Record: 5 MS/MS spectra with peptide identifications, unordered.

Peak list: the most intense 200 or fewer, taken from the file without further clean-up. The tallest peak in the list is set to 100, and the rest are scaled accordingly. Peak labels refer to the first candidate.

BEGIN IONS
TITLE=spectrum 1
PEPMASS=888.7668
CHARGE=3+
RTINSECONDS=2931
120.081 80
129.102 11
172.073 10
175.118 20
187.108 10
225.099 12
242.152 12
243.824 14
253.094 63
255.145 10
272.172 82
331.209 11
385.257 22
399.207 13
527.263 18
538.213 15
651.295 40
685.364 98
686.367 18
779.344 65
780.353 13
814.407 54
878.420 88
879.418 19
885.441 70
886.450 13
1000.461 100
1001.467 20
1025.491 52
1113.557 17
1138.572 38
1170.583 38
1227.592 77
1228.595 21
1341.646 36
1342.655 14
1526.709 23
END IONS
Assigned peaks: 175.118 = y1 | 272.172 = y2 | 385.257 = y3 | 685.364 = y6 | 814.407 = y7 | 885.441 = y8 | 1000.461 = y9 | 1113.557 = y10 | 1170.583 = y11 | 1227.592 = y12 | 1341.646 = y13 | 1526.709 = y15 | 253.094 = b2 | 538.213 = b5 | 651.295 = b6 | 779.344 = b7 | 878.420 = b8 | 1025.491 = b9 | 1138.572 = b10 | 255.145 = y2-NH3 | 225.099 = a2 | 172.073 = NG internal | 242.152 = IQ internal | 399.207 = PGMI internal | 527.263 = PGMIQ internal | 120.081 = imm(F) | 686.367 = y6 13C | 780.353 = b7 13C | 879.418 = b8 13C | 886.450 = y8 13C | 1001.467 = y9 13C | 1228.595 = y12 13C | 1342.655 = y13 13C
Proposed peptide: DHPGMIQVFLGQNGGLDAEGNELPR (prob. 0.99)
Formula: C114H178N34O38S
Cleavages seen: 18 of 24

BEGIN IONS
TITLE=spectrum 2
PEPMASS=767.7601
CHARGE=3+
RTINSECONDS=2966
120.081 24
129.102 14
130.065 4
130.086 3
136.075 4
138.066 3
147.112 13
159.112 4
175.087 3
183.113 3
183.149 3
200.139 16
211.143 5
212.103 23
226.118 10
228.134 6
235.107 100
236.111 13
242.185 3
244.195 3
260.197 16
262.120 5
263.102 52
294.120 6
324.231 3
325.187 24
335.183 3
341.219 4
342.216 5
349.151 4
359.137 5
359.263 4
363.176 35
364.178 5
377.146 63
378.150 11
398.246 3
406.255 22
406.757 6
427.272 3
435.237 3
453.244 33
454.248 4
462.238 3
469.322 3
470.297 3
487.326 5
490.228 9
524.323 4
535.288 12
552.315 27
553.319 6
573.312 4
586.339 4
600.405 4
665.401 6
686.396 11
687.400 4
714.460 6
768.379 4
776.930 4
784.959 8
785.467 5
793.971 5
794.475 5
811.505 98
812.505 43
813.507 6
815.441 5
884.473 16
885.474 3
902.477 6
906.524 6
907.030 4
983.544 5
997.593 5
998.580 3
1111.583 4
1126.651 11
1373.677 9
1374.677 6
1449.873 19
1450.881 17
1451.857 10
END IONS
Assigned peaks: 147.112 = y1 | 260.197 = y2 | 359.263 = y3 | 487.326 = y4 | 600.405 = y5 | 714.460 = y6 | 811.505 = y7 | 406.255 = y7++ | 997.593 = y9 | 1126.651 = y10 | 1449.873 = y13 | 793.971 = y14++ | 906.524 = y16++ | 263.102 = b2 | 377.146 = b3 | 490.228 = b4 | 129.102 = y1-H2O | 130.086 = y1-NH3 | 242.185 = y2-H2O | 470.297 = y4-NH3 | 794.475 = y7-NH3 | 784.959 = y14-H2O++ | 359.137 = b3-H2O | 1373.677 = b12-H2O | 235.107 = a2 | 349.151 = a3 | 462.238 = a4 | 183.149 = LP-CO internal | 200.139 = NL-CO internal | 211.143 = LP internal | 212.103 = PN internal | 226.118 = PQ internal | 228.134 = NL internal | 262.120 = FN internal | 324.231 = PLI internal | 325.187 = NLP internal | 341.219 = LQV internal | 363.176 = PQH internal | 453.244 = NLPQ internal | 552.315 = PNLQV internal | 573.312 = PQHPL internal | 665.401 = PNLQVI internal | 686.396 = PQHPLI internal | 120.081 = imm(F) | 236.111 = a2 13C | 364.178 = PQH internal 13C | 378.150 = b3 13C | 406.757 = y7++ 13C | 454.248 = NLPQ internal 13C | 553.319 = PNLQV internal 13C | 687.400 = PQHPLI internal 13C | 785.467 = y14-H2O++ 13C | 812.505 = y7 13C | 813.507 = y7 13C2 | 907.030 = y16++ 13C | 1374.677 = b12-H2O 13C | 1450.881 = y13 13C
Proposed peptide: DFNLPQHPLIESVPNLQVIK (prob. 0.99)
Formula: C106H169N27O30
Cleavages seen: 14 of 19
Species: Arabidopsis thaliana

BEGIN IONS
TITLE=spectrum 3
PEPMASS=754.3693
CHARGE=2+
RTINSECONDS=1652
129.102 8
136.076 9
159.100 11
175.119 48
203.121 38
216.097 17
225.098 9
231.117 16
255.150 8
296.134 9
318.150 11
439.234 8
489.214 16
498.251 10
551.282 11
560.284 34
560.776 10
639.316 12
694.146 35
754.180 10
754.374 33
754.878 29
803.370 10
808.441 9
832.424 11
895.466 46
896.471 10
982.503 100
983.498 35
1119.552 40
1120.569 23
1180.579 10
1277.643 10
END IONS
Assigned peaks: 175.119 = y1 | 439.234 = y3 | 808.441 = y6 | 895.466 = y7 | 982.503 = y8 | 1119.552 = y9 | 560.284 = y9++ | 1277.643 = y11 | 639.316 = y11++ | 231.117 = b2 | 318.150 = b3 | 551.282 = y9-H2O++ | 203.121 = a2 | 754.374 = precursor++ | 216.097 = SQ internal | 225.098 = HS internal | 296.134 = SAH internal | 136.076 = imm(Y) | 754.878 = precursor++ 13C | 896.471 = y7 13C | 983.498 = y8 13C
Proposed peptide: MVSAHSSQQIYTR (prob. 0.99)
Formula: C63H102N20O21S
Cleavages seen: 8 of 12

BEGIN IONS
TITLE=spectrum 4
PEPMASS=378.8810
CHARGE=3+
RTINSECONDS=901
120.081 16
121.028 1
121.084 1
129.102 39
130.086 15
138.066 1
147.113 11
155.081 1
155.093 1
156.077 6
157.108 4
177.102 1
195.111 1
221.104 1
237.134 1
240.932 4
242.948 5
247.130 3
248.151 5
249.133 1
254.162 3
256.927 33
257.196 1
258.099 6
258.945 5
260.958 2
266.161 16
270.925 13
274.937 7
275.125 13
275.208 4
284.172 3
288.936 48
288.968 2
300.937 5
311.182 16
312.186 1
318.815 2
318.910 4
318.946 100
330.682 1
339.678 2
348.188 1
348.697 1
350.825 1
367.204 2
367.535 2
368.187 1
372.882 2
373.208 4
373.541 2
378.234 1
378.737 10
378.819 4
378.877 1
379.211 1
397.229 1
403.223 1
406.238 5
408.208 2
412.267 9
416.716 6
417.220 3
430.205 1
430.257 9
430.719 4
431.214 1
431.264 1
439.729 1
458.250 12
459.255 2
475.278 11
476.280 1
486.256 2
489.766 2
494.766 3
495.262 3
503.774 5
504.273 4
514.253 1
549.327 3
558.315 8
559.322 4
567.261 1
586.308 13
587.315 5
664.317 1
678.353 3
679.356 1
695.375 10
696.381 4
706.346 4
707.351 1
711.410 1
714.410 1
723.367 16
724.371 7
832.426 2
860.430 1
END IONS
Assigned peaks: 147.113 = y1 | 275.208 = y2 | 412.267 = y3 | 549.327 = y4 | 489.766 = y8++ | 254.162 = b2 | 311.182 = b3 | 458.250 = b4 | 586.308 = b5 | 723.367 = b6 | 860.430 = b7 | 430.719 = b7++ | 494.766 = b8++ | 129.102 = y1-H2O | 130.086 = y1-NH3 | 257.196 = y2-H2O | 330.682 = y5-NH3++ | 237.134 = b2-NH3 | 706.346 = b6-NH3 | 486.256 = b8-NH3++ | 430.257 = a4 | 558.315 = a5 | 695.375 = a6 | 372.882 = precursor-H2O+++ | 373.208 = precursor-NH3+++ | 403.223 = HHK internal | 120.081 = imm(F) | 121.084 = imm(F) 13C | 312.186 = b3 13C | 373.541 = precursor-NH3+++ 13C | 431.264 = a4 13C | 459.255 = b4 13C | 559.322 = a5 13C | 587.315 = b5 13C | 696.381 = a6 13C | 707.351 = b6-NH3 13C | 724.371 = b6 13C
Proposed peptide: RPGFQHHKK (prob. 0.99)
Formula: C51H79N19O11
Cleavages seen: 8 of 8

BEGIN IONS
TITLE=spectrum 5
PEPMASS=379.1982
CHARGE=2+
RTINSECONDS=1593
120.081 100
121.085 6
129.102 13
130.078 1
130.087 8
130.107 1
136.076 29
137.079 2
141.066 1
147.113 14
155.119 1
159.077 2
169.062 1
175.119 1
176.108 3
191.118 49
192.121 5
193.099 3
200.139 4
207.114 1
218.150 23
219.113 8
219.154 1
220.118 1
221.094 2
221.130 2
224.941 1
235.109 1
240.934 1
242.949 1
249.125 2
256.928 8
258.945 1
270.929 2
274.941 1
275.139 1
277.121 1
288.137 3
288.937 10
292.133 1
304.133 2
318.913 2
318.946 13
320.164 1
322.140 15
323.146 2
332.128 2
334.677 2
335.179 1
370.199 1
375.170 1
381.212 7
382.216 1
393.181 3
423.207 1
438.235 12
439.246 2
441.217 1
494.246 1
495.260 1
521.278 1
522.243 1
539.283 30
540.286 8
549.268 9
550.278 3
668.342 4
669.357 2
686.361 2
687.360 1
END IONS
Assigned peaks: 147.113 = y1 | 218.150 = y2 | 381.212 = y3 | 438.235 = y4 | 539.283 = y5 | 219.113 = b2 | 320.164 = b3 | 129.102 = y1-H2O | 130.087 = y1-NH3 | 200.139 = y2-H2O | 521.278 = y5-H2O | 668.342 = y6-H2O | 334.677 = y6-H2O++ | 191.118 = a2 | 141.066 = TG-H2O internal | 159.077 = TG internal | 193.099 = GY-CO internal | 207.114 = YA-CO internal | 221.094 = GY internal | 221.130 = FT-CO internal | 235.109 = YA internal | 249.125 = FT internal | 322.140 = TGY internal | 393.181 = TGYA internal | 120.081 = imm(F) | 136.076 = imm(Y) | 121.085 = imm(F) 13C | 130.107 = y1-H2O 13C | 137.079 = imm(Y) 13C | 192.121 = a2 13C | 219.154 = y2 13C | 220.118 = b2 13C | 323.146 = TGY internal 13C | 335.179 = y6-H2O++ 13C | 382.216 = y3 13C | 540.286 = y5 13C
Proposed peptide: AFTGYAK (prob. 0.99)
Formula: C36H52N8O10
Cleavages seen: 5 of 6

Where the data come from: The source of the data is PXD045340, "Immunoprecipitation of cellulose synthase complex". Taxonomy: Arabidopsis thaliana. Experimental condition: material: seedlings; genotype: expressing LTi6b-GFP; treatment: control bait LTi6b-GFP; time: 10 days old; extract: GFP-Trap immunoprecipitation, on-bead trypsin digest. The proteins underwent trypsin digestion. Acquired on Q Exactive with HCD.